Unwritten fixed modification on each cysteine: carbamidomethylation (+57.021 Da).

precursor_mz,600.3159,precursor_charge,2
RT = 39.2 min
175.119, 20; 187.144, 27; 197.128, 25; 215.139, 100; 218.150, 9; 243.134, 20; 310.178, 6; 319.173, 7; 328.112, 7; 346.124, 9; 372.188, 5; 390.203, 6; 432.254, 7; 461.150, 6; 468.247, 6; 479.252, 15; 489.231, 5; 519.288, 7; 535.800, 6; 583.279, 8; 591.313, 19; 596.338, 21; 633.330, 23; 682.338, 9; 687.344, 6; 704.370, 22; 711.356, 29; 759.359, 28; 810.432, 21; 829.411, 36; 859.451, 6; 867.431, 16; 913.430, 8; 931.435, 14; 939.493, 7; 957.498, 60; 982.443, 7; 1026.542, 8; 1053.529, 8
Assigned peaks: 215.139 a2, 218.150 y2, 243.134 b2, 372.188 b3-H2O, 390.203 b3, 468.247 y4, 479.252 y8++, 535.800 y9++, 591.313 precursor-H2O++, 596.338 y5, 711.356 y6, 810.432 y7, 939.493 y8-H2O, 957.498 y8, 1053.529 b9
Top candidate: EIFVDKEVAK + a sodium ion in place of a proton (+21.982 Da) (site open)
Certainty: 0.90
Not ruled out: nothing close
Observed mass: 1198.617 Da

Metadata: Sample: Salmo salar. Experimental condition: material: blood plasma. The protease used was trypsin. Spectra from Q Exactive.